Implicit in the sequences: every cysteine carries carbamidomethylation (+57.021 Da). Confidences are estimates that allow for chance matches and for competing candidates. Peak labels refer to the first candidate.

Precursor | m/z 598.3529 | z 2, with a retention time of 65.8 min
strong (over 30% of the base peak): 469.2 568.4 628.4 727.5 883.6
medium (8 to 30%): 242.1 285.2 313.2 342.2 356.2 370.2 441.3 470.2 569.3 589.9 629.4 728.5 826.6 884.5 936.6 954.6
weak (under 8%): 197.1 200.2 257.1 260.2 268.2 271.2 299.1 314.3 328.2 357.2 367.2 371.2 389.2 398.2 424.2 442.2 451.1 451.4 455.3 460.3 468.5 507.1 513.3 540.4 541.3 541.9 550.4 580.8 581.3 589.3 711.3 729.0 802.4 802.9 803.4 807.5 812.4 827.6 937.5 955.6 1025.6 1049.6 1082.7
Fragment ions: y2 = 260.2, y3 = 389.2, y4 = 460.3, y6 = 628.4, y7 = 727.5, y8 = 826.6, y9 = 883.6, y10 = 954.6, y11 = 1025.6, y12 = 1082.7, y12^2 = 541.9, b3 = 242.1, b4 = 313.2, b5 = 370.2, b6 = 469.2, b7 = 568.4, b10 = 807.5, b12 = 1049.6, b7-18 = 550.4, a4 = 285.2, a5 = 342.2, a6 = 441.3, a7 = 540.4, b11 or y10-18 = 936.6, p-18^2 = 589.3, b6 iso1 = 470.2, b7 iso1 = 569.3, y6 iso1 = 629.4, y7 iso1 = 728.5, y8 iso1 = 827.6, y9 iso1 = 884.5, y10 iso1 = 955.6
Candidate peptides:
1. IGAAGVVPAAELK 99%
Chemical formula: C54H94N14O16 | Theoretical neutral mass: 1194.6972 Da | Precursor mass error: -5.0 ppm | Intensity explained: 84% | Bond coverage: 11 of 12 | Protein match: Prostaglandin E synthase 2 (AB1Y20_001201, A0AB34KCW6) | Observed mass: 1194.691 Da

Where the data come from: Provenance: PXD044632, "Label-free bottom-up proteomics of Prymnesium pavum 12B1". Source species: Prymnesium parvum. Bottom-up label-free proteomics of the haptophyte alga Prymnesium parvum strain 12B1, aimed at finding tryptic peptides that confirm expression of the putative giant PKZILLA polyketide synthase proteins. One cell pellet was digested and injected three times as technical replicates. Sample details: strain: 12B1; material: lyophilized cell pellet; extract: tryptic peptides (urea/SDS lysate). Digestion enzyme: trypsin. Fragment spectra were generated by CID and measured on Orbitrap Fusion. Fragment masses are of low resolution, good to about 0.5 m/z.